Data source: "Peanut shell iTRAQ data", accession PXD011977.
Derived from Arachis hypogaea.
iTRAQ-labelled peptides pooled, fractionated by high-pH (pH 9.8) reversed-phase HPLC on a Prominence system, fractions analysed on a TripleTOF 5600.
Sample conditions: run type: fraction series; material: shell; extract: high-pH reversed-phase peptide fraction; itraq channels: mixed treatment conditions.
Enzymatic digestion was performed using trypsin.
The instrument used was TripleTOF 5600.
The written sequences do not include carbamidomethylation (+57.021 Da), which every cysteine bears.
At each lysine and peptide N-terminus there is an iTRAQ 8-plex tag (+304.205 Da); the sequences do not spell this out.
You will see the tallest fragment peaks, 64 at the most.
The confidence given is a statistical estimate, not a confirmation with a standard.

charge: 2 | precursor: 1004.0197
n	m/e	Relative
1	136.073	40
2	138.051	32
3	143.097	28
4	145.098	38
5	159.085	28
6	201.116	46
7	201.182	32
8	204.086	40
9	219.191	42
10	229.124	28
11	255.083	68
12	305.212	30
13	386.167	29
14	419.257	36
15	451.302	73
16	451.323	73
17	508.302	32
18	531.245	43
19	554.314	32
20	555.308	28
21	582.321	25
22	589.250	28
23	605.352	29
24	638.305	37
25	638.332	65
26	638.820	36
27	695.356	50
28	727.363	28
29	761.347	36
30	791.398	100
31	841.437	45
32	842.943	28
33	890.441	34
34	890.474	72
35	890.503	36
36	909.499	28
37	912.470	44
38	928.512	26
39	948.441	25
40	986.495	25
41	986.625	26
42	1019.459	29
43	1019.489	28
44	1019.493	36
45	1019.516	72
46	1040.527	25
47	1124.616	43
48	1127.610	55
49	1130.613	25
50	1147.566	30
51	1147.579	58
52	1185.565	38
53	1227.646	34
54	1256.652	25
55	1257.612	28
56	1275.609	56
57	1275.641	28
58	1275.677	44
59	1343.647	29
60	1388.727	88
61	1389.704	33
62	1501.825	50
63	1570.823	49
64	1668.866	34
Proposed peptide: NWGEVEQQLLSLISS
Estimated confidence: 95%
Elemental formula: C82[13C]7H143N22[15N]O29
Calculated monoisotopic mass: 2006.0627 Da
Share of listed intensity explained: 24%
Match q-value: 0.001
Protein match: Uncharacterized protein (Ahy_A01g001769, A0A445EPE7)
Position in protein: 354-368
Species: Arachis hypogaea
Precursor neutral mass: 2006.025 Da
Residues the ladder does not order: W2-E4, S11-S15
Fragment ions:
- b1, 419.26
- b4, 791.40
- b5, 890.47
- b6, 1019.52
- b7, 1147.57
- b8, 1275.64
- b9, 1388.73
- b10, 1501.83
- b8-H2O, 1257.61
- b11-H2O, 1570.82
- int(EQQ), 386.17
- intact tag, 305.21